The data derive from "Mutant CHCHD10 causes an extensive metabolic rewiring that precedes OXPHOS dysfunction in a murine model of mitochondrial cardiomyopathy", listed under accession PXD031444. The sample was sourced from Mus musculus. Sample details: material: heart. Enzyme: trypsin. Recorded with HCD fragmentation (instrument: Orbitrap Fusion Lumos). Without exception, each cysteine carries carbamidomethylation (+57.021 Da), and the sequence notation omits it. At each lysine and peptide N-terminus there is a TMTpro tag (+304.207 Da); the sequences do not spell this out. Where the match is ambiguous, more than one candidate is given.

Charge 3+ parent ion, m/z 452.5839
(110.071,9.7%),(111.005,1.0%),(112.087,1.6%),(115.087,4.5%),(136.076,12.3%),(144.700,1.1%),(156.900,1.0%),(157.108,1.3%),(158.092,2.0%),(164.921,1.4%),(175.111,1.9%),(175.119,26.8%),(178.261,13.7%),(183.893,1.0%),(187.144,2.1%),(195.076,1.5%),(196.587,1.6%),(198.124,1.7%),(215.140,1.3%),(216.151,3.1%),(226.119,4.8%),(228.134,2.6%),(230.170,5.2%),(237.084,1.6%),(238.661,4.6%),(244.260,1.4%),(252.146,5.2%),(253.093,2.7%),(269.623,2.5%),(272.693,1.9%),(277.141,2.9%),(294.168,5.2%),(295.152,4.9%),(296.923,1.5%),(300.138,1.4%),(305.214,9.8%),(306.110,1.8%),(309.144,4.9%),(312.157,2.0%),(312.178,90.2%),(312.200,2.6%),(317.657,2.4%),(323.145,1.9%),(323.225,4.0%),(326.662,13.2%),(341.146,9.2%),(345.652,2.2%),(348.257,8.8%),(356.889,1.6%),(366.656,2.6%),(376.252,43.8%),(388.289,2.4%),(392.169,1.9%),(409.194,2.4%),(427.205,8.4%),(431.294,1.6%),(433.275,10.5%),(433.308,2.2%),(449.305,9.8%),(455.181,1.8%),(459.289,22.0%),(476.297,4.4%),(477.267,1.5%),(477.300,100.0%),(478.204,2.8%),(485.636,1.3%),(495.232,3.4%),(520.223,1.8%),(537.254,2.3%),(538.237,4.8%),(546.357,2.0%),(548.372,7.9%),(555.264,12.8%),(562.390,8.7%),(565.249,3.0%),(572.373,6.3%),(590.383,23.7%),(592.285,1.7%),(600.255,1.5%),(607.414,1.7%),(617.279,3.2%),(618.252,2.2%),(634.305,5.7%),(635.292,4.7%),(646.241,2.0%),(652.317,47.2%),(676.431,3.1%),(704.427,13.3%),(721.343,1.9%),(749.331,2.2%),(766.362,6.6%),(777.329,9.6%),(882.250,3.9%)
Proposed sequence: ATINPQDHR
Estimated probability: 99%
Calculated monoisotopic mass: 1354.7278 Da
Intensity explained: 76%
Protein: AMP deaminase 3 (Ampd3, O08739)
Residues: 502-510
Explained peaks: y1 175.119; y2 312.178; y3 427.205; y4 555.264; y5 652.317; y5^2 326.662; y6 766.362; b1 376.252; b2 477.300; b3 590.383; b4 704.427; y1-18 157.108; y1-17 158.092; y2-18 294.168; y2-17 295.152; y3-18 409.194; y4-18 537.254; y4-17 538.237; y4-17^2 269.623; y5-18 634.305; y5-17 635.292; y5-18^2 317.657; y6-17 749.331; b2-18 459.289; b3-18 572.373; a1 348.257; a2 449.305; a3 562.390; a4 676.431; TI-28 internal 187.144; PQ-28 internal 198.124; TI internal 215.140; PQ internal 226.119; IN internal 228.134; DH internal 253.093; PQD internal 341.146; PQDH internal 478.204; imm(H) 110.071; imm(R-17) 112.087; intact tag 305.214